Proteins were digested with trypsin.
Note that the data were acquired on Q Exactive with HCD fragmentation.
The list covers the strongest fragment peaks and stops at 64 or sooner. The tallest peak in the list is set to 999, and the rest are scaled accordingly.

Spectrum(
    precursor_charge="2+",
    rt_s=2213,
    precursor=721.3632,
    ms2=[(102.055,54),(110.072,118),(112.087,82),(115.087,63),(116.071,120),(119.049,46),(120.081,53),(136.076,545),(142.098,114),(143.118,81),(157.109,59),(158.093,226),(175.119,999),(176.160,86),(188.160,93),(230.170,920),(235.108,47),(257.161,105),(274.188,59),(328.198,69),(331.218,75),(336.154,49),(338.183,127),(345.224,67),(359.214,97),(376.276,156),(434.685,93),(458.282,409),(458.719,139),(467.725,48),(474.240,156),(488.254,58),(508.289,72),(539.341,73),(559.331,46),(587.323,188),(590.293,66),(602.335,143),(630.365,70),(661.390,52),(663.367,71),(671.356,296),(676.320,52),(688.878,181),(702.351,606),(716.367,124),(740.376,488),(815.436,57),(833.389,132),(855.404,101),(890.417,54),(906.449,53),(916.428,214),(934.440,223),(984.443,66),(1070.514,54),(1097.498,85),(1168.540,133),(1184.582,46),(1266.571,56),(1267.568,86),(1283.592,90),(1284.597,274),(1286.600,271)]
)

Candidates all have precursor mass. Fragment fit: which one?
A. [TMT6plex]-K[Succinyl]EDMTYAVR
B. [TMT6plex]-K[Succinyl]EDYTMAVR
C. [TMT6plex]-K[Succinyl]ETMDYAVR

The answer is A, [TMT6plex]-K[Succinyl]EDMTYAVR.

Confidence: 90%
Annotation:
- immonium E, 102.06
- immonium R-NH3, 112.09
- immonium Y, 136.08
- y1-H2O, 157.11
- y1-NH3, 158.09
- y1, 175.12
- tag ion, 230.17
- internal YA, 235.11
- y2-NH3, 257.16
- y2, 274.19
- y3-NH3, 328.20
- internal TYA, 336.15
- y3, 345.22
- b1, 458.28
- b5-H2O 2+, 458.72
- b5 2+, 467.73
- y4, 508.29
- a2, 559.33
- b2, 587.32
- b3, 702.35
- y6, 740.38
- b4, 833.39
- y7, 855.40
- a5, 906.45
- b5-H2O, 916.43
- b5, 934.44
- y8, 984.44
- b6, 1097.50
- b7, 1168.54